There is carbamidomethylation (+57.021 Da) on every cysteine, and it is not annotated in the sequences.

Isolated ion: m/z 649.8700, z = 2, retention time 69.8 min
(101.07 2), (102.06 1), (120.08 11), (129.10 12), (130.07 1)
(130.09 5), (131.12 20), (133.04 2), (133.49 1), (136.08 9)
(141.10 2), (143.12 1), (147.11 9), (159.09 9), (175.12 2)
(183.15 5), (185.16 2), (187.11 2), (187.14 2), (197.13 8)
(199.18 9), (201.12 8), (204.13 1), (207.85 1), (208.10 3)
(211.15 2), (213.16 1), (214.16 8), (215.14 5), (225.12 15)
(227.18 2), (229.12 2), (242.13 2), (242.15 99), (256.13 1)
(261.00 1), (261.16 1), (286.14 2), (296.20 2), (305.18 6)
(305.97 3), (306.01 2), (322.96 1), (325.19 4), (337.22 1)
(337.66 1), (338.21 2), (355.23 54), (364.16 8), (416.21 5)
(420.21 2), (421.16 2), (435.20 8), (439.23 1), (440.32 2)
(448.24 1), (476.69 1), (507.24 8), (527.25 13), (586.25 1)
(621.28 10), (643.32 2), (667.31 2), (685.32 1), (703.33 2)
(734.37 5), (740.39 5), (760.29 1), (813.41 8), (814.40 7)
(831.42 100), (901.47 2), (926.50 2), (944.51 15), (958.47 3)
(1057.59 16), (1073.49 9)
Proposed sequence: LQLIPLNSDGTK
Conf.: 0.99
Next best: none in contention
Mods: none; Monoisotopic mass: 1297.7242 Da; Matched intensity: 73%; Source protein: Exported protein (CD630_01110, Q18CJ9); Location: 188-199; Order not shown by the fragments: L1-Q2, G10-T11
Matched peaks:
mz,ion
147.11,y1
305.18,y3
420.21,y4
507.24,y5
621.28,y6
734.37,y7
831.42,y8
416.21,y8^2+
944.51,y9
1057.59,y10
242.15,b2
355.23,b3
129.10,y1-18
130.09,y1-17
813.41,y8-18
814.40,y8-17
926.50,y9-18
225.12,b2-17
337.22,b3-18
338.21,b3-17
214.16,a2
183.15,internal IP-28
199.18,internal LI-28
211.15,internal IP
227.18,internal LI
325.19,internal PLN
527.25,internal PLNSD
101.07,imm(Q)

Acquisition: The sample originates from Clostridioides difficile 630. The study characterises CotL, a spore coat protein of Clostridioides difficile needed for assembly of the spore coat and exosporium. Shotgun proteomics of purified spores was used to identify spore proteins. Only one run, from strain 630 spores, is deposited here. Conditions of this sample: strain: 630; material: spores; extract: total spore proteins, urea 8 M. Enzyme: trypsin. Peptides were fragmented with HCD and the spectra were recorded on Q Exactive HF.